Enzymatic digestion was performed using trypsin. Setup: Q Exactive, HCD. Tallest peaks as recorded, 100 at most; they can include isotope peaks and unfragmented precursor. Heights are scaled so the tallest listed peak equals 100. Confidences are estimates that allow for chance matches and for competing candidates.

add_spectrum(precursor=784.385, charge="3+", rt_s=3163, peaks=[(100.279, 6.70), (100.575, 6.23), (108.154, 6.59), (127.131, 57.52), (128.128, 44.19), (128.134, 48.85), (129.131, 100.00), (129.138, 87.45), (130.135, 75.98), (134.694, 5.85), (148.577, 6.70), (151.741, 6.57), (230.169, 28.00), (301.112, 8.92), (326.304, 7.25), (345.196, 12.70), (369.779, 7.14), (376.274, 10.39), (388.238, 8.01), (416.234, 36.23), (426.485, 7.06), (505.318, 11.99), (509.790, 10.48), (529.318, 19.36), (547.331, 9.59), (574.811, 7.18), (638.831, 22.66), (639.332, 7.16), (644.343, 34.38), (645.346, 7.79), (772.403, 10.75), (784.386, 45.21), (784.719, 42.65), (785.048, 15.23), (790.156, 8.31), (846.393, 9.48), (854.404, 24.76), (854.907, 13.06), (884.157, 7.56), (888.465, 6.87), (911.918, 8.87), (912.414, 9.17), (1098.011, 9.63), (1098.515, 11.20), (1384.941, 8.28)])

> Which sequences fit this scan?
  (tmt)-DAIN(deam)QGMDEELERDEK(tmt) | 99%

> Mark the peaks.
127.131  reporter ion
128.128  reporter ion
128.134  reporter ion
129.131  reporter ion
129.138  reporter ion
130.135  reporter ion
230.169  whole tag
301.112  int. N(deam)QG
345.196  b1
376.274  y1
388.238  a2
416.234  b2
505.318  y2
509.790  y6 2+
529.318  b3
638.831  y8 2+
639.332  y8 2+ M+1
644.343  b4
645.346  b4 M+1
772.403  b5
784.386  precursor 3+
784.719  precursor 3+ M+1
785.048  precursor 3+ M+2
854.404  y12 2+
854.907  y12 2+ M+1
888.465  y5-NH3
911.918  y13 2+
912.414  y13 2+ M+1

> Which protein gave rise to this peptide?
Pyruvate dehydrogenase E1 component subunit beta (PDHB, G1T9V1), residues 37 to 52.